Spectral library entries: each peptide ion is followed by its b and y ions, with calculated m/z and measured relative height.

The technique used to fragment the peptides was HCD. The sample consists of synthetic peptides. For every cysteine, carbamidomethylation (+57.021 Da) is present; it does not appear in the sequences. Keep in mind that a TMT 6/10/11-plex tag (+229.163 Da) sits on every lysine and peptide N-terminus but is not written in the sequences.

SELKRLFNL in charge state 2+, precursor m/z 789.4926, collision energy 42
132.102 6 y1
246.145 5 y2
317.202 40 b1
446.245 100 b2
458.797 14 b4 2+
510.332 10 y6 2+
536.848 60 b5 2+
559.329 49 b3
566.874 17 y7 2+
593.390 10 b6 2+
662.398 19 y5
666.924 30 b7 2+
723.945 45 b8 2+
916.587 10 b4
1019.656 16 y6
1132.740 23 y7
1261.783 17 y8

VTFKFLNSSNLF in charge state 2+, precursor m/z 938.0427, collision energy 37
166.086 2 y1
279.170 3 y2
329.239 18 b1
430.286 9 b2
577.355 7 b3
597.886 18 b6 2+
654.908 34 b7 2+
698.424 23 b8 2+
741.940 30 b9 2+
798.961 100 b10 2+
855.503 16 b11 2+
934.613 9 b4
1081.681 8 b5
1194.765 6 b6
1298.731 4 y9
1308.808 6 b7
1395.840 2 b8
1445.799 2 y10
1546.847 7 y11
1596.915 2 b10

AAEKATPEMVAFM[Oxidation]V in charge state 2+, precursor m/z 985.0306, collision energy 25
265.122 21 y2
301.207 4 b1
412.190 18 y3
483.227 8 y4
501.287 4 b3
582.296 4 y5
628.866 8 b8 2+
694.386 21 b9 2+
743.921 60 b10 2+
779.439 93 b11 2+
852.973 100 b12 2+
858.545 3 b4
926.491 84 b13 2+
929.582 6 b5
939.431 12 y8
1030.630 28 b6
1256.725 3 b8
1387.766 5 b9
1486.834 19 b10
1557.871 13 b11

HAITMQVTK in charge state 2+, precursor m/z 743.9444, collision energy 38
367.229 100 b1
376.276 68 y1
438.266 96 b2
477.323 57 y2
551.350 61 b3
576.392 32 y3
652.398 25 b4
704.450 29 y4
783.438 18 b5
835.491 29 y5
911.497 36 b6
936.539 61 y6
1010.565 18 b7
1049.623 29 y7
1120.660 43 y8

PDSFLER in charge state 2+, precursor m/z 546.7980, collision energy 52
175.119 100 y1
304.162 9 y2
417.246 6 y3
442.250 68 b2
529.282 47 b3
564.314 2 y4
651.346 20 y5
676.350 11 b4
766.373 2 y6
789.434 1 b5

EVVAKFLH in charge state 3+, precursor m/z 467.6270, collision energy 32
156.077 82 y1
269.161 9 y2
359.213 4 b1
416.229 2 y3
458.281 10 b2
493.326 73 b5 2+
557.350 9 b3
566.860 100 b6 2+
623.402 77 b7 2+
628.387 3 b4
773.487 1 y4
844.524 1 y5

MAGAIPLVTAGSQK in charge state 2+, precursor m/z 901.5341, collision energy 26
361.211 10 b1
376.276 10 y1
432.248 10 b2
560.306 35 b4
648.388 10 y4
673.390 100 b5
719.425 5 y5
820.473 20 y6
883.527 5 b7
919.541 5 y7
982.596 10 b8
1129.678 85 y9
1242.762 5 y10
1370.820 5 y12
1441.858 5 y13